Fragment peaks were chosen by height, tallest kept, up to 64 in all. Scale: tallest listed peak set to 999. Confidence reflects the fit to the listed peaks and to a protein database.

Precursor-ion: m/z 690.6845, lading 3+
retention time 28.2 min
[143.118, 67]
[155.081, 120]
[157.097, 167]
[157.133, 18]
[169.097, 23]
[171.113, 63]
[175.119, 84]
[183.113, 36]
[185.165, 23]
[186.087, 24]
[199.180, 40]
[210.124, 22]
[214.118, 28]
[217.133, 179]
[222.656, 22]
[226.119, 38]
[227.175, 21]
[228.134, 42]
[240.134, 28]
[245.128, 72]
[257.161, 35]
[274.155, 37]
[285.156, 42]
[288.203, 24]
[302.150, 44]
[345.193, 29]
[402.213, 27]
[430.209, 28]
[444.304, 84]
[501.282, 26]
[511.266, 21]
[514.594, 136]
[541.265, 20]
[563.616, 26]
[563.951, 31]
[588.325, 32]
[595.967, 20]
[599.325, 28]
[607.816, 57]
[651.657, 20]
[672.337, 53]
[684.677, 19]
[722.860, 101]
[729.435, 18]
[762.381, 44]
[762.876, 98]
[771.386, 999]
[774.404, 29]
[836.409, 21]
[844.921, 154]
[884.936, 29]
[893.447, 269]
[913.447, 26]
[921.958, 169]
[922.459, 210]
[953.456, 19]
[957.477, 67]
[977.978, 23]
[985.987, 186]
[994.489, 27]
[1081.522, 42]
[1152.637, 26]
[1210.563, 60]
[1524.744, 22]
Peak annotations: y1 +R 175.119 | y2 +I 288.203 | y3 +R 444.304 | y3 2+ 222.656 | y6 +IGD 729.435 | y10 2+ 607.816 | y11 2+ +E 672.337 | y12 2+ +T 722.860 | y13 2+ +P 771.386 | y14 2+ +F 844.921 | y15 2+ +P 893.447 | y16 2+ +G 921.958 | y17 2+ +A 957.477 | y18 2+ +G 985.987 | b2 +VG 157.097 | b3 +A 228.134 | b4 +G 285.156 | y5-NH3 599.325 | y13-NH3 1524.744 | y13-H2O 2+ 762.381 | y13-NH3 2+ 762.876 | y14-NH3 2+ 836.409 | y15-NH3 2+ 884.936 | y16-NH3 2+ 913.447 | b3-H2O 210.124 | b6-H2O 511.266 | a4 257.161 | parent-H2O 3+ 684.677 | int(IG-CO) 143.118 | int(GP) 155.081 | int(IG) 171.113 | int(GAG) 186.087 | int(PF-CO) 217.133 | int(AGP) 226.119 | int(PF) 245.128 | int(GPF) 302.150 | y16 2+ 13C 922.459
Peptide: VGAGPFPTEQNNEIGDRIR
Confidence: 0.99
Modified residues: none | Elemental formula: C88H140N28O30 | Calculated mass: 2069.0290 Da | Matched intensity: 81% | Bond coverage: 13 of 18 | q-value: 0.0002 | Protein: Adenylosuccinate synthetase (purA, A3DK09) | Measured neutral mass: 2069.032 Da

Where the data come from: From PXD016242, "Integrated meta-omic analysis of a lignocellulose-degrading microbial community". A cellulose-degrading, methane-producing microbial consortium (SEM1b) enriched from a biogas reactor was grown on spruce cellulose and sampled over its life cycle at eight time points in triplicate flasks. Metaproteomics, with metatranscriptomics and metabolomics, was used to estimate absolute protein and RNA levels and protein-to-RNA ratios per population over time. For digestion, trypsin was used. Spectra were recorded on Q Exactive using HCD fragmentation.